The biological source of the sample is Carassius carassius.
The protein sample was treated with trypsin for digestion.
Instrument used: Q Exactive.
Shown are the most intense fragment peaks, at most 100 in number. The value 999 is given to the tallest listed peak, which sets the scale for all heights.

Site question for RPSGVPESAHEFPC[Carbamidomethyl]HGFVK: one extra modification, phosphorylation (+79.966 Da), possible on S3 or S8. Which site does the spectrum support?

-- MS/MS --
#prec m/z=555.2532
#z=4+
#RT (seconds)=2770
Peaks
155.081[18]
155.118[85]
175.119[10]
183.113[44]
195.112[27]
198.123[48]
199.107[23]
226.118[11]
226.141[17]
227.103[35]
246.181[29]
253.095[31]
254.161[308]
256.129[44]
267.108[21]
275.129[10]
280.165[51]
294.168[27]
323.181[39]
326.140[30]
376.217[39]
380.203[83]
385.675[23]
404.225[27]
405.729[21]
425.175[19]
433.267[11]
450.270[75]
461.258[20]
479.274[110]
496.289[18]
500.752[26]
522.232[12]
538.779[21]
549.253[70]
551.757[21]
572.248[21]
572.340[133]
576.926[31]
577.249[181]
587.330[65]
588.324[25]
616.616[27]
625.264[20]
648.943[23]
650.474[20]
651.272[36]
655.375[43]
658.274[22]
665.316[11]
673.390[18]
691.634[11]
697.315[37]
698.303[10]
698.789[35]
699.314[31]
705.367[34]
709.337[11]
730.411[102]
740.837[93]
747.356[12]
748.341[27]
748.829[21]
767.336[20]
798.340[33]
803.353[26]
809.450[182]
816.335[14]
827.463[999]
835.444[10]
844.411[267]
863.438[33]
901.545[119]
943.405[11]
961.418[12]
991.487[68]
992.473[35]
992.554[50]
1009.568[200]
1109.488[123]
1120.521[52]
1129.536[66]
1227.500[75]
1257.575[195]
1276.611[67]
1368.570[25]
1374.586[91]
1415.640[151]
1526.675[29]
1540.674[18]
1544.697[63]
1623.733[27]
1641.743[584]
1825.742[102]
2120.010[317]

Site: S3. Peptide: RPS[Phospho]GVPESAHEFPC[Carbamidomethyl]HGFVK. Ion(s) b5 at 577.249, y12 at 1415.640 and y14 at 1641.743: match for S3, no match for S8.

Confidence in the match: secure
Peak labels:
- 1641.743: y14
- 254.161: b2
- 844.411: y7
- 1257.575: y10
- 577.249: b5
- 1415.640: y12
- 1109.488: precursor++
- 479.274: b5-H3PO4
- 1825.742: b16
- 1374.586: b12
- 380.203: b4-H3PO4
- 1227.500: b11
- 450.270: y4
- 549.253: a5
- 991.487: y8
- 1276.611: b12-H3PO4
- 1129.536: b11-H3PO4
- 587.330: y5
- 1544.697: y13
- 1120.521: y9
- 323.181: b3-H3PO4
- 376.217: y3-NH3
- 651.272: int. PESAHE
- 227.103: int. PE
- 705.367: b7-H3PO4
- 863.438: b9-H3PO4
- 246.181: y2
- 1526.675: y13-H2O
- 1623.733: y14-H2O
- 294.168: y5++
- 500.752: b10-H3PO4++
- 199.107: int. PE-CO
- 658.274: b17+++
- 551.757: y9-H2O++
- 267.108: int. HE
- 425.175: int. ESAH
- 816.335: b14++
- 961.418: b9
- 747.356: y6
- 522.232: int. PESAH
- 943.405: b9-H2O
- 698.303: int. PC[Carbamidomethyl]HGFV